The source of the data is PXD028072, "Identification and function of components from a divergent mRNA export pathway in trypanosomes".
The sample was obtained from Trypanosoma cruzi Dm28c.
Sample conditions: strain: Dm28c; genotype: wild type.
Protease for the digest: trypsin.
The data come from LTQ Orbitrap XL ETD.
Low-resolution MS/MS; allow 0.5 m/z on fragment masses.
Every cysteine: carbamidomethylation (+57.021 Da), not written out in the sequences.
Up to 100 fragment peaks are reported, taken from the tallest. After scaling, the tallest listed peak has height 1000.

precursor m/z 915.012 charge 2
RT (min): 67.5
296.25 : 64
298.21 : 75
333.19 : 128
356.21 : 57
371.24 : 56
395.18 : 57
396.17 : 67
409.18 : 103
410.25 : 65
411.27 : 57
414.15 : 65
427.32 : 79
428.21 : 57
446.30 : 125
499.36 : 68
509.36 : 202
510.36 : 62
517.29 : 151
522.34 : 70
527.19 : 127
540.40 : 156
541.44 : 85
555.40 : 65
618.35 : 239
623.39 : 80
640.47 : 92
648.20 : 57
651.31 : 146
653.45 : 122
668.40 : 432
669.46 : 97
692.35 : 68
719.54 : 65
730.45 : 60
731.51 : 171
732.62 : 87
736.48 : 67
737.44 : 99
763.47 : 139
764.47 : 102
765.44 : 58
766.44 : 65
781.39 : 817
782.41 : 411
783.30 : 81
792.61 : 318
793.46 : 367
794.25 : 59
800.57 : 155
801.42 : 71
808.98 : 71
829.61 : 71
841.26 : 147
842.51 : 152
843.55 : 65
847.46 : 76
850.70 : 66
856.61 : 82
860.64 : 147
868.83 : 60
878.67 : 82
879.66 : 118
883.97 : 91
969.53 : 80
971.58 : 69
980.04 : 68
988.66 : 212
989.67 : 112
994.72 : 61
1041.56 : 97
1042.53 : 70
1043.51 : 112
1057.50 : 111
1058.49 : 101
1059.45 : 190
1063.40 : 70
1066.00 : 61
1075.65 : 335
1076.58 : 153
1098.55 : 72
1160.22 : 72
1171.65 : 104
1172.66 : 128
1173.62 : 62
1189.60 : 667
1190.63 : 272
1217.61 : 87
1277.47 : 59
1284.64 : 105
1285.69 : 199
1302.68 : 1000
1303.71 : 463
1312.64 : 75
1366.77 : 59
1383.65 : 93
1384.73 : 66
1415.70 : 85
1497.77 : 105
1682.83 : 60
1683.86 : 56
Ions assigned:
y2	333.19
y3	446.30
y4	517.29
y5	618.35
y6	731.51
y7	860.64
y8	988.66
y9	1075.65
y10	1189.60
y11	1302.68
y12	1415.70
y14++	808.98
b4	414.15
b5	527.19
b6	640.47
b8	841.26
b9	969.53
b10	1098.55
b12	1312.64
b13	1383.65
b15	1682.83
y7-H2O	842.51
y8-NH3	971.58
y9-H2O	1057.50
y10-H2O	1171.65
y10-NH3	1172.66
y11-NH3	1285.69
b4-H2O	396.17
b5-H2O	509.36
b6-NH3	623.39
b7-H2O	736.48
b7-NH3	737.44
b13-NH3	1366.77
y11-H2O or a12	1284.64
y6 M+1	732.62
y8 M+1	989.67
y9 M+1	1076.58
y10-NH3 M+1	1173.62
y10 M+1	1190.63
y11 M+1	1303.71
b13 M+1	1384.73
b15 M+1	1683.86
Match: IVNSILNSQELTALWK (0.99)
Modified residues: none; Chemical formula: C83H137N21O25; Cleavages seen: 13 of 15; Protein match: aspartate transaminase (TCDM_00869, V5BVY2); Protein positions: 314-329; Precursor neutral mass: 1828.009 Da; Residues whose order the peaks leave open: I1-V2, N3-S4